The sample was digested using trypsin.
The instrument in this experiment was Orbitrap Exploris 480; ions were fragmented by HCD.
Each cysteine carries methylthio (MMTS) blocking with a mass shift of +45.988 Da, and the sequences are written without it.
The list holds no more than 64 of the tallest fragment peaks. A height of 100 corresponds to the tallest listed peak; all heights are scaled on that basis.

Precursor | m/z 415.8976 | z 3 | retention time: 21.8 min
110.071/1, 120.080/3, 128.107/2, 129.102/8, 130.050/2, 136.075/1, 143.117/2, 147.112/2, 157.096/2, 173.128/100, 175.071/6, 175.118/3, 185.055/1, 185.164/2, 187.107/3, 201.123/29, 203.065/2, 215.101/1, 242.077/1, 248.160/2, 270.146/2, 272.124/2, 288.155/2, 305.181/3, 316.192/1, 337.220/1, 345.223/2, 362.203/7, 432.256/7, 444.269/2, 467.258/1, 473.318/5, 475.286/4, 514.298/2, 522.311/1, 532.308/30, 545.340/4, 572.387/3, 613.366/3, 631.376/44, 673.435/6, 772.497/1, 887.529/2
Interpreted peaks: 147.11 -> y1; 473.32 -> y4; 572.39 -> y5; 673.44 -> y6; 337.22 -> y6(2+); 772.50 -> y7; 887.53 -> y8; 444.27 -> y8(2+); 522.31 -> y10(2+); 203.07 -> b2; 129.10 -> y1-H2O; 185.06 -> b2-H2O; 242.08 -> b3-H2O; 175.07 -> a2
Possible identities:
1. DSGVDVTVGLRK, probability 0.90
Modifications: none
Precursor error: -1.2 ppm
Matched intensity: 13%
Cleavages seen: 7 of 11
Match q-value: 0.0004